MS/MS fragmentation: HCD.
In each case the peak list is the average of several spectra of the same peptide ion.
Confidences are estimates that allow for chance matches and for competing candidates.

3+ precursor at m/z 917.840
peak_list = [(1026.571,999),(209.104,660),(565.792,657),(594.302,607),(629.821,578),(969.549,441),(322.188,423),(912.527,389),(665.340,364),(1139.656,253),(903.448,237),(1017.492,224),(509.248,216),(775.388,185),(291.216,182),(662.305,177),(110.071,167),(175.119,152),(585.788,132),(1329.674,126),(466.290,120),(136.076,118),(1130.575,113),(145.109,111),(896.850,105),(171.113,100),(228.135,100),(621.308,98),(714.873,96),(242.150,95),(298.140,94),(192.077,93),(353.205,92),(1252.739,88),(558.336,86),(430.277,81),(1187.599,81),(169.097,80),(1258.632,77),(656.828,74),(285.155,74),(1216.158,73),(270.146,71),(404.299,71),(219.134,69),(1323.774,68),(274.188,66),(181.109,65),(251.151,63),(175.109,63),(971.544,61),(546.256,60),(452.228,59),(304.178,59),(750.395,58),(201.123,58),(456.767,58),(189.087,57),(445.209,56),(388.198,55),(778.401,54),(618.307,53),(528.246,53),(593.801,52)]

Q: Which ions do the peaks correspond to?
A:
* 145.109 = cleaved tag
* 175.119 = y1
* 228.135 = internal LGG
* 242.150 = internal LGA
* 274.188 = y2
* 285.155 = internal NLG
* 430.277 = y4
* 456.767 = y9++
* 558.336 = y5
* 662.305 = b6
* 775.388 = b7
* 903.448 = b8
* 912.527 = y9
* 969.549 = y10
* 1017.492 = b9
* 1026.571 = y11
* 1130.575 = b10
* 1139.656 = y12
* 1187.599 = b11
* 1252.739 = y13
* 1258.632 = b12
* 1323.774 = y14
* 1329.674 = b13

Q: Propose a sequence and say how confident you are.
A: [iTRAQ4plex]-GMGSGQLQNLGAAVAILGGPGTVQGVVR (99%)

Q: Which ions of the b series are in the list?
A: b6, b7, b8, b9, b10, b11, b12 and b13.

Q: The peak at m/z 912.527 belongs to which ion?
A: Peak at m/z 912.527, assigned y9: the last 9 residues (PGTVQGVVR), charge 1+.

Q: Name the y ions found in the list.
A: y1, y2, y4, y5, y9, y10, y11, y12, y13 and y14.